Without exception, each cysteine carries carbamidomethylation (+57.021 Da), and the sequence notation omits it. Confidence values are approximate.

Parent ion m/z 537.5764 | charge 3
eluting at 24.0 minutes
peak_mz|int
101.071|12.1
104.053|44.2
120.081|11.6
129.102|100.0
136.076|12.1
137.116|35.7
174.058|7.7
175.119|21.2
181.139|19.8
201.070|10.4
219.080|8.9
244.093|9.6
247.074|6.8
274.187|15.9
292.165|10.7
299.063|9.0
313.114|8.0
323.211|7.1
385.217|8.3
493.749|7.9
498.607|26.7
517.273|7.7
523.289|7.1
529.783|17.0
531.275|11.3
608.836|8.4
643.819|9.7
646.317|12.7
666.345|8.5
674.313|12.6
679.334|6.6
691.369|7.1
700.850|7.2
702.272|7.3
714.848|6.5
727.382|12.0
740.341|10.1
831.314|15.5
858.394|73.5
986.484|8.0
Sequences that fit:
- MDQSYKPDENEVR - 99%
Calculated mass: 1609.7042 Da; Mass error: +1.9 ppm; Intensity explained: 41%; Backbone bonds with an ion: 8 of 12; Neutral mass: 1609.707 Da; Order taken from the database: Q3-Y5, P7-D8, N10-E11
Identified fragments: imm Q = 101.071, imm M = 104.053, imm Y = 136.076, y1 = 175.119, a2 = 219.080, b2 = 247.074, y2 = 274.187, y3-H2O = 385.217, y8 2+ = 493.749, y4 = 517.273, y5 = 646.317, y11-NH3 2+ = 674.313, y12 2+ = 740.341, y7 = 858.394, y8 = 986.484

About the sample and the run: The specimen is from Homo sapiens. Sample details: strain: MCF-7; material: cell lysate; method: SILAC, Q Exactive; silac pair: MCF-7 vs MCF-7 control. Fragmentation technique: HCD.